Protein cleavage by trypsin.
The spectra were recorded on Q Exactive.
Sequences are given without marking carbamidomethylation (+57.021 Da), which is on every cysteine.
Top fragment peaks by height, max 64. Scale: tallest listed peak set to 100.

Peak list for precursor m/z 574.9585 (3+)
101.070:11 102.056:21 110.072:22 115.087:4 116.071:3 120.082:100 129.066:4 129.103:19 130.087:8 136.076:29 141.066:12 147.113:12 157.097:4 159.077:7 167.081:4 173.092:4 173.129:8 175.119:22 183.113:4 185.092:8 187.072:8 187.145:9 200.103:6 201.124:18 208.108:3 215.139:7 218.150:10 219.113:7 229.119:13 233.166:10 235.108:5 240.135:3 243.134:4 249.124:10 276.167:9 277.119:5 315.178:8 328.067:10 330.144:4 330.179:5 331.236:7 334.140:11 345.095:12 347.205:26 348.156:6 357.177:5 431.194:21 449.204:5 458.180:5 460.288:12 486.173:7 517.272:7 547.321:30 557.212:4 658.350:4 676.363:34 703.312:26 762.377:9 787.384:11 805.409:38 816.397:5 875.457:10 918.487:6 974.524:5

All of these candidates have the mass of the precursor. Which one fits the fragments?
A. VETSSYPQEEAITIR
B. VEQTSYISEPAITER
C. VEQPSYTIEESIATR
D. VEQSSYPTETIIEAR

Candidate C. Match counts for b and y ions: 2 for A, 3 for B, 10 for C and 3 for D.

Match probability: 0.99
Peak annotations:
  101.070 imm Q
  102.056 imm E
  136.076 imm Y
  175.119 y1
  201.124 a2
  229.119 b2
  276.167 y2
  330.144 internal-PSY-H2O
  330.179 y3-NH3
  347.205 y3
  348.156 internal-PSY
  357.177 b3
  449.204 internal-PSYT
  460.288 y4
  547.321 y5
  658.350 y6-H2O
  676.363 y6
  805.409 y7
  918.487 y8